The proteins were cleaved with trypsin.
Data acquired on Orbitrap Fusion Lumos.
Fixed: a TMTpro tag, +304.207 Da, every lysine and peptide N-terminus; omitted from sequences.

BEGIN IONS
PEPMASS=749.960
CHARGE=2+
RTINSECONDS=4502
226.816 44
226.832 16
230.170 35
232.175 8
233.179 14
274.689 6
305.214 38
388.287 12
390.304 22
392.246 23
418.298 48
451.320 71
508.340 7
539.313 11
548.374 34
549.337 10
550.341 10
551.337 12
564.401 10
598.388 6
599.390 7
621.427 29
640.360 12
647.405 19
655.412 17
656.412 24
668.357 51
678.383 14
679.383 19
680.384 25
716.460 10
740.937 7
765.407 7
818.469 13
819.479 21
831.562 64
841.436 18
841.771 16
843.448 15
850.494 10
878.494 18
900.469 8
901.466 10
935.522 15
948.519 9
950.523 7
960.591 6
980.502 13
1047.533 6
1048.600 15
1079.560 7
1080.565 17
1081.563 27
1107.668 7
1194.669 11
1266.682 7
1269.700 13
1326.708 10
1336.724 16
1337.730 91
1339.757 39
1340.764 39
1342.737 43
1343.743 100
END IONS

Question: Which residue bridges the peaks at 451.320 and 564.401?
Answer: The gap amounts to 113.081; the matching residue is leucine or isoleucine (L/I) at residue mass 113.084.

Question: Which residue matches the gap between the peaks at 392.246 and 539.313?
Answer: The interval measures 147.067 and matches phenylalanine (F), residue mass 147.068.

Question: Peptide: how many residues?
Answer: The peptide has 8 residues.

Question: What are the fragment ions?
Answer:
- 451.320: y_1+ +K
- 564.401: y_2+ +L
- 621.427: y_3+ +G
- 831.562: y_5+ +PL
- 1107.668: y_7+ +FE
- 392.246: b_1+ +S
- 539.313: b_2+ +F
- 668.357: b_3+ +E
- 765.407: b_4+ +P
- 878.494: b_5+ +L
- 935.522: b_6+ +G
- 1048.600: b_7+ +L
- 640.360: a_3+
- 850.494: a_5+
- 305.214: cleaved tag

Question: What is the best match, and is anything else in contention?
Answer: SFEPLGLK, high

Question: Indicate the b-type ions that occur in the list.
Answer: b1, b2, b3, b4, b5, b6 and b7.

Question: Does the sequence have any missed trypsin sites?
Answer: Zero missed sites.